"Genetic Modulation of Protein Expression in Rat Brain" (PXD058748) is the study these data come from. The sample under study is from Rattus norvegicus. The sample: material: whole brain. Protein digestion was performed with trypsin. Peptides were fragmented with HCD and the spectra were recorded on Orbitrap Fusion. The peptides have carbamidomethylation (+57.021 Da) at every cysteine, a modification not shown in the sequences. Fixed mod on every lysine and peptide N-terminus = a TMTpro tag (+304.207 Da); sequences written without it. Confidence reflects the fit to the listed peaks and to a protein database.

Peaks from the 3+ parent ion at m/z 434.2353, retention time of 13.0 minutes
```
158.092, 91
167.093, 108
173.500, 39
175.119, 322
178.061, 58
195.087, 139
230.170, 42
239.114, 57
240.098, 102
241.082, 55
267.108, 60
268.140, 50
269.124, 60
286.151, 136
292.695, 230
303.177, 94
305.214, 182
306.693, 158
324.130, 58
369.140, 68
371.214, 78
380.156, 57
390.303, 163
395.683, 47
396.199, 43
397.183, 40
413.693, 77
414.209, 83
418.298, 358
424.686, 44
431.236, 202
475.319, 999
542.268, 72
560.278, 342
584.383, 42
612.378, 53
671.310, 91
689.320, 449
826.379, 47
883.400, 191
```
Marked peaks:
| m/z | ion |
|---|---|
| 475.319 | b(2) |
| 689.320 | y(5) |
| 418.298 | b(1) |
| 560.278 | y(4) |
| 175.119 | y(1) |
| 431.236 | y(3) |
| 883.400 | y(7) |
| 305.214 | cleaved tag |
| 390.303 | a(1) |
| 306.693 | b(3)++ |
| 195.087 | int. GH |
| 286.151 | y(2)-NH3 |
| 167.093 | int. GH-CO |
| 303.177 | y(2) |
| 671.310 | y(5)-H2O |
| 158.092 | y(1)-NH3 |
| 414.209 | y(3)-NH3 |
| 371.214 | b(4)++ |
| 413.693 | y(6)++ |
| 542.268 | y(4)-H2O |
| 267.108 | int. HE |
| 324.130 | int. GHE |
| 239.114 | int. HE-CO |
| 612.378 | b(3) |
| 826.379 | y(6) |
| 584.383 | a(3) |
Matches: {"LGHEEQQR": "99%"}
Formula: C48[13C]7H90N16[15N]2O18 | Monoisotopic mass: 1299.6856 Da | Intensity explained: 83% | Backbone bonds with an ion: 7 of 7 | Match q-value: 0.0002 | Residues whose order the peaks leave open: none